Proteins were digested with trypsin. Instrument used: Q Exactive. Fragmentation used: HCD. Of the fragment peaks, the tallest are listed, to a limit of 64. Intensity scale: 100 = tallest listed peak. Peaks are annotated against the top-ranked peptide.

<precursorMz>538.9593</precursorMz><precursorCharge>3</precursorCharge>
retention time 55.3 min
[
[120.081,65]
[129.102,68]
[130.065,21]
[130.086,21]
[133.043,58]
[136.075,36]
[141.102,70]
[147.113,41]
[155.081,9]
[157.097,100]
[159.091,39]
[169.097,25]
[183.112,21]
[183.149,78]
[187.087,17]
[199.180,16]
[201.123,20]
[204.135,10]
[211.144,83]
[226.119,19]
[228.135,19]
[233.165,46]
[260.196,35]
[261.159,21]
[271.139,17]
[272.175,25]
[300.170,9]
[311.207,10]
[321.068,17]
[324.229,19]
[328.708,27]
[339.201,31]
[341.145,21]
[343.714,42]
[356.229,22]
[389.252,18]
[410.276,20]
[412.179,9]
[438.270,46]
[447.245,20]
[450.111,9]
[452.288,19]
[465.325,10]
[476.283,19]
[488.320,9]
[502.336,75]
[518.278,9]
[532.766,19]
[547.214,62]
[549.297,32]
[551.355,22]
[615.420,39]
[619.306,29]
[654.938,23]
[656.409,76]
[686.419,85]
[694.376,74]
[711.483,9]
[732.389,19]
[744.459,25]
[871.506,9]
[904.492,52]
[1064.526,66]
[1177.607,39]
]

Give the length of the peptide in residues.
The peptide is 13 residues long.

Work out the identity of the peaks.
147.11 -> y1+, 260.20 -> y2+, 502.34 -> y3+, 615.42 -> y4+, 744.46 -> y5+, 904.49 -> y6+, 1064.53 -> y7+, 532.77 -> y7++, 1177.61 -> y8+, 694.38 -> y10++, 157.10 -> b2+, 228.14 -> b3+, 438.27 -> b5+, 551.36 -> b6+, 130.09 -> y1-NH3+, 129.10 -> a2+, 410.28 -> a5+, 226.12 -> int(GAP), 324.23 -> int(PLI), 339.20 -> int(GAPL), 450.11 -> int(C(+57.02)C(+57.02)E), 133.04 -> immonium C(cam)

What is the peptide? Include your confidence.
1. VGAPLIC(+57.02)C(+57.02)EIK(+114.04)LK	99%

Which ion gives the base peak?
Identity of m/z 157.097: b2+ - the first 2 residues (VG), charge 1+.

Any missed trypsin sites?
The peptide contains none.